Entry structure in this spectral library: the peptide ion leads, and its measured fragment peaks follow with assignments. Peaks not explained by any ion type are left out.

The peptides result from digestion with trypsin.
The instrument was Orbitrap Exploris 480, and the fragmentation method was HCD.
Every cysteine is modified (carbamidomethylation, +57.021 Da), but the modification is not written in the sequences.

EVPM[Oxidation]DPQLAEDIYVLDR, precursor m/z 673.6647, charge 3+
#1 136.075 <0.722> [imm. Y]
#2 175.118 <0.658> [y1]
#3 201.122 <0.810> [a2]
#4 229.116 <0.214> [b2]
#5 360.120 <0.468> [internal PM[Oxidation]D]
#6 403.227 <0.308> [y3]
#7 502.296 <0.424> [y4]
#8 585.228 <0.587> [internal PM[Oxidation]DPQ]
#9 665.356 <1.000> [y5]
#10 698.312 <0.264> [internal PM[Oxidation]DPQL]
#11 778.441 <0.313> [y6]
#12 893.468 <0.406> [y7]
#13 1022.508 <0.444> [y8]
#14 1093.540 <0.328> [y9]
Probability: 99%

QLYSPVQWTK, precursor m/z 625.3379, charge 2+
#1 129.101 <0.409> [y1-H2O]
#2 136.074 <1.000> [imm. Y]
#3 147.111 <0.210> [y1]
#4 159.091 <0.276> [imm. W]
#5 214.153 <0.279> [a2]
#6 242.148 <0.119> [b2]
#7 434.236 <0.115> [y3]
#8 562.293 <0.118> [y4]
#9 758.411 <0.203> [y6]
#10 845.443 <0.138> [y7]
#11 1008.504 <0.129> [y8]
Probability: 90%

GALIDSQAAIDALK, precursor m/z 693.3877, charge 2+
#1 129.065 <0.241> [b2]
#2 129.101 <1.000> [y1-H2O]
#3 130.086 <0.193> [y1-NH3]
#4 147.112 <0.390> [y1]
#5 242.148 <0.743> [b3]
#6 446.259 <0.170> [y4]
#7 630.371 <0.221> [y6]
#8 701.410 <0.294> [y7]
#9 916.503 <0.248> [y9]
#10 1031.529 <0.661> [y10]
#11 1144.620 <0.183> [y11]
Probability: 99%

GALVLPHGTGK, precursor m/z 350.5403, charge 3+
#1 110.071 <0.471> [imm. H]
#2 129.065 <0.116> [b2]
#3 129.102 <1.000> [y1-H2O]
#4 130.086 <0.468> [y1-NH3]
#5 147.112 <0.849> [y1]
#6 204.133 <0.313> [y2]
#7 242.149 <0.095> [b3]
#8 250.134 <0.095> [y5²⁺]
#9 298.660 <0.182> [y6²⁺]
#10 305.182 <0.120> [y3]
#11 362.203 <0.107> [y4]
#12 499.261 <0.132> [y5]
#13 596.311 <0.247> [y6]
Probability: 99%

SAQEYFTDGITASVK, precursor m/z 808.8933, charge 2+
#1 120.080 <0.815> [imm. F]
#2 129.101 <1.000> [y1-H2O]
#3 130.085 <0.179> [y1-NH3]
#4 131.080 <0.304> [a2]
#5 136.075 <0.972> [imm. Y]
#6 141.065 <0.270> [b2-H2O]
#7 143.117 <0.207> [internal GI-CO]
#8 147.112 <0.407> [y1]
#9 159.076 <0.440> [b2]
#10 171.111 <0.206> [internal GI]
#11 200.101 <0.194> [internal AQ]
#12 215.138 <0.202> [internal IT]
#13 258.108 <0.326> [internal QE]
#14 287.134 <0.327> [b3]
#15 416.173 <0.274> [b4]
#16 505.297 <0.233> [y5]
#17 675.398 <0.250> [y7]
#18 790.422 <0.323> [y8]
#19 891.475 <0.507> [y9]
#20 1038.538 <0.727> [y10]
#21 1201.603 <0.563> [y11]
#22 1330.647 <0.241> [y12]
Probability: 99%